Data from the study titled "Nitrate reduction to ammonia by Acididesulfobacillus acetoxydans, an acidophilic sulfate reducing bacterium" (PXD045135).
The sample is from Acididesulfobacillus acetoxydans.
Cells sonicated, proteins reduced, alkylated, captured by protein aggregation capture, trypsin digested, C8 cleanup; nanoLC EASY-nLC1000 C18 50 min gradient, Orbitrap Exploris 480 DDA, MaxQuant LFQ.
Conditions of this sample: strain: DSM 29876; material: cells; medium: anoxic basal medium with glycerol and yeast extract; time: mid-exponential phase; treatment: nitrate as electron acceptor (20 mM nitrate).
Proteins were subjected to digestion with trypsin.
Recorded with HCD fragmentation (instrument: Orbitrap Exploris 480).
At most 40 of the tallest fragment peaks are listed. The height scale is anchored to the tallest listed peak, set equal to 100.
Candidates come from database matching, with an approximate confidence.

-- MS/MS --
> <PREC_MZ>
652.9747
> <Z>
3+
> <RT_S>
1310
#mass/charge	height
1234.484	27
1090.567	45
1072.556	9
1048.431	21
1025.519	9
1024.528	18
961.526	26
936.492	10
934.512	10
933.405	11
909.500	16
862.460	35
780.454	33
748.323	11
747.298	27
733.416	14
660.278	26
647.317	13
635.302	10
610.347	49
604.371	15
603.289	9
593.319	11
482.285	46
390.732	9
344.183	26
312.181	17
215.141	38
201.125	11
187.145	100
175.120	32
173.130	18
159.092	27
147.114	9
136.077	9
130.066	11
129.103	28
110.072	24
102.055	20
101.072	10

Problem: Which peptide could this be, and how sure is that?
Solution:
1) ERNMESWDEGLQGIHR (99%)

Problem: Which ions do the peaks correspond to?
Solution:
610.347,y5
482.285,y4
780.454,y7
175.120,y1
159.092,imm(W)
1234.484,b10
660.278,b5
110.072,imm(H)
1048.431,b8
102.055,a1
1024.528,y9
312.181,y2
909.500,y8
593.319,y5-NH3
933.405,b7
101.072,imm(Q)
390.732,y7 2+
Probably mixed in: TIEVEEGTSLVK, charge 2, m/z 652.86; its peaks: y1 147.114, b2 215.141, b3 344.183, y6 604.371, y7 733.416, y8 862.460, y9 961.526, y10 1090.567